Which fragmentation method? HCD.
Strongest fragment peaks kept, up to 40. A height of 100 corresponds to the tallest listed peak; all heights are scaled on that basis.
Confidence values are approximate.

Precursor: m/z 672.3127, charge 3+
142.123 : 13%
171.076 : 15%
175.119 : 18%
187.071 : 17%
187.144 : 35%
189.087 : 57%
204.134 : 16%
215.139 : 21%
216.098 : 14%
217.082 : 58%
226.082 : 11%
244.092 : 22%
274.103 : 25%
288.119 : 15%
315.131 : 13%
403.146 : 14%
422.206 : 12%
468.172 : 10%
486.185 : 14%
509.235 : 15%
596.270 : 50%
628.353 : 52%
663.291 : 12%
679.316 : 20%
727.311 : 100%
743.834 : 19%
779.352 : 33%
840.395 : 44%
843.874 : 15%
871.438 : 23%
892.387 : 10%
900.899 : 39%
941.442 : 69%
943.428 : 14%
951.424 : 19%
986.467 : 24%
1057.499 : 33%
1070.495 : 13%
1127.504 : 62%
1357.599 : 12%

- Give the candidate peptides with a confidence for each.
  - LTNEAENWADNEPNNKR (confidence 99%)

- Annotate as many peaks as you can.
  y1 (175.119), y5 (628.353), y7 (871.438), y8 (986.467), y9 (1057.499), y11++ (679.316), y12++ (743.834), y13++ (779.352), y14++ (843.874), y15++ (900.899), y16++ (951.424), b2 (215.139), y15-NH3++ (892.387), a2 (187.144), NEA internal (315.131)

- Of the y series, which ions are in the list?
  y1, y5, y7, y8, y9, y11, y12, y13, y14, y15 and y16.